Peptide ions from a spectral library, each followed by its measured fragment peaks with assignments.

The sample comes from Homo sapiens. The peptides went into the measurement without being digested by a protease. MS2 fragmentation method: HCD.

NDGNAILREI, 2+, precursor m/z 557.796
120.08;16
129.10;24
136.08;14
155.12;12
159.09;11
169.10;7
175.12;13
178.26;19
186.12;57
187.11;14
200.14;7
202.08;9 "a2"
203.12;16
207.11;7
213.05;7 "b2-NH3"
214.12;39
215.10;18
215.14;11
228.13;7
230.08;21 "b2"
243.13;10 "y2-H2O"
285.16;28
286.14;13
287.10;7 "b3"
294.15;28
341.70;21
359.24;9
393.22;9
402.21;8
417.25;11 "y3"
445.74;9
498.27;7
506.27;9
515.28;12
530.33;47 "y4"
539.34;10
548.33;10
548.82;11
549.33;12
551.67;7
552.35;7
569.31;10
585.34;15
586.31;26
643.42;30 "y5"
645.34;7
665.36;7
682.39;100
697.41;14
706.39;8
714.45;17 "y6"
772.46;11
773.46;10
793.42;11
827.45;11
828.49;15 "y7"
829.46;39
872.48;11
883.48;20
885.51;38 "y8"
900.49;73
985.59;7
1000.53;9 "y9"
1010.53;17
Reliability: 0.99

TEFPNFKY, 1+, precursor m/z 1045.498
120.08;8 "immonium F"
127.89;5
127.90;3
129.10;18
132.21;3
153.81;3
155.35;3
178.26;62
185.15;6
212.10;41
217.14;3
221.13;9
231.10;20 "b2"
249.16;6
261.16;5
262.12;6
270.18;6
276.17;19
285.90;6
310.18;17 "y2"
331.18;7
347.86;5
359.17;31
398.46;6
414.91;6
421.72;6
457.25;13 "y3"
470.24;12
478.25;12
487.27;7
506.24;7
639.05;7
661.36;7
668.33;30
790.51;8
815.41;18 "y6"
857.53;11
874.54;16
941.59;11
942.59;14
959.59;25
979.34;7
982.52;6
998.54;6
1000.63;9
1017.62;9
1026.64;60
1027.64;100
Reliability: 0.98

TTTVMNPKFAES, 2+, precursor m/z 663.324
125.00;100
129.10;20
130.09;25
133.09;18
136.08;16
146.56;12
157.10;10
169.03;95
173.13;31
175.11;41 "a2"
178.25;22
178.27;24
183.11;8
185.09;37 "b2-H2O"
201.12;20
203.10;40 "b2"
207.22;9
213.05;41
217.08;43 "y2-H2O"
226.16;44
246.09;13
257.08;43
268.13;25
284.16;9
286.14;80 "b3-H2O"
298.65;8
301.10;49
304.15;15 "b3"
306.14;9
345.13;38
348.15;10 "internal FAE"
363.14;8
367.20;9
373.22;9 "internal PKF"
385.21;21 "b4-H2O"
389.16;28
403.22;9 "b4"
433.18;20
444.26;10 "internal PKFA"
453.20;8 "y4"
477.21;28
500.28;13
565.26;29
573.31;30 "internal PKFAE"
575.27;10
581.30;9 "y5"
618.30;14
628.38;10
644.36;11
645.38;37
654.42;11
660.34;12 "y6-H2O"
678.35;86 "y6"
687.35;16
751.41;19
752.43;9
781.18;8
792.39;34 "y7"
818.41;19
923.44;37 "y8"
1018.51;11
1022.49;23 "y9"
1074.53;8 "b10-NH3"
1123.55;39 "y10"
Reliability: 0.99